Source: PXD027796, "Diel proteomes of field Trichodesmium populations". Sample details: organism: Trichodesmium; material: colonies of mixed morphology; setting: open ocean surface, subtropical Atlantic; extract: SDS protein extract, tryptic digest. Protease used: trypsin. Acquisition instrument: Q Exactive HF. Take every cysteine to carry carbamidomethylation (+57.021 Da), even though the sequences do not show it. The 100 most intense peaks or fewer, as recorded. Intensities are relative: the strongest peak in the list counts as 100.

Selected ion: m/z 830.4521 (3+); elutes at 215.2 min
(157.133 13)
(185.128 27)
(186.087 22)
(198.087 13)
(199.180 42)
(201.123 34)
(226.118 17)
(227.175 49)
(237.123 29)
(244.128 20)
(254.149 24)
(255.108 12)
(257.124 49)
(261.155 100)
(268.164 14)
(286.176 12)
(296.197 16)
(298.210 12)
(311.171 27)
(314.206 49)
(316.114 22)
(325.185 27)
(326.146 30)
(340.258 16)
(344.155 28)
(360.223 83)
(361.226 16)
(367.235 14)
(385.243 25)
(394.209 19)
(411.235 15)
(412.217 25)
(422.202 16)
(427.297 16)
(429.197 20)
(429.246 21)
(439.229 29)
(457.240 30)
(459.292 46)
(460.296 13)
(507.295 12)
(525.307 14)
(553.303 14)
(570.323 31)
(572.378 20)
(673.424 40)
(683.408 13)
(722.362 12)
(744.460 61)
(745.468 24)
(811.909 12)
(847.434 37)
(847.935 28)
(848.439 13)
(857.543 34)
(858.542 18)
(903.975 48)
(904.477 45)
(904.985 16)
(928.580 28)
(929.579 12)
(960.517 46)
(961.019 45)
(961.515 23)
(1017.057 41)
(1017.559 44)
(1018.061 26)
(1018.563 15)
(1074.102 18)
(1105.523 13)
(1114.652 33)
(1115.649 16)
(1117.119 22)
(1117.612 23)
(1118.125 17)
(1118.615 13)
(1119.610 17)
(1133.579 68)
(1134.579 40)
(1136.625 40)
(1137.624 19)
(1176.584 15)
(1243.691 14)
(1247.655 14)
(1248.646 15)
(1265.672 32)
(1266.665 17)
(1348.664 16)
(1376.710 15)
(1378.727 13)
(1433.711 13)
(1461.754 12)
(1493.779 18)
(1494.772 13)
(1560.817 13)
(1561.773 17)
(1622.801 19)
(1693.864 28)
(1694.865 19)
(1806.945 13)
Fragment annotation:
261.155 y2
360.223 y3
1133.579 b11
744.460 y7
227.175 internal LL
257.124 b3
314.206 internal SLL
903.975 y17^2
960.517 y18^2
459.292 y4
904.477 y17^2 13C
961.019 y18^2 13C
1017.559 y19^2 13C
199.180 internal LL-28
1017.057 y19^2
673.424 y6
1134.579 b11 13C
847.434 y16^2
857.543 y8
201.123 internal SL
1114.652 y11
570.323 b6
326.146 b4-18
457.240 b5
439.229 b5-18
344.155 b4
928.580 y9
1693.864 y16
847.935 y16^2 13C
185.128 internal IA
1018.061 y19^2 13C2
385.243 internal ATLV
745.468 y7 13C
961.515 y18^2 13C2
1117.612 y21^2 13C
1117.119 y21^2
316.114 internal EGE
186.087 internal GQ
429.246 a5
244.128 y2-17
429.197 internal IEGE
572.378 y5
1694.865 y16 13C
1493.779 y14
858.542 y8 13C
1561.773 b15
361.226 y3 13C
340.258 internal LLI
1115.649 y11 13C
904.985 y17^2 13C2
296.197 internal SLL-18
1018.563 y19^2 13C3
553.303 b6-17
1243.691 y12
268.164 internal LAT-18
157.133 internal IA-28
683.408 b7
848.439 y16^2 13C2
1494.772 y14 13C
460.296 y4 13C
1806.945 y17
929.579 y9 13C
298.210 internal IIA
286.176 internal LAT
811.909 y15^2
Possible sequences: {"AGQSLLIIAEDIEGEALATLVVNK with a sodium ion in place of a proton (+21.982 Da) (unlocalised)": "fairly high, 90%"}
Precursor neutral mass: 2488.334 Da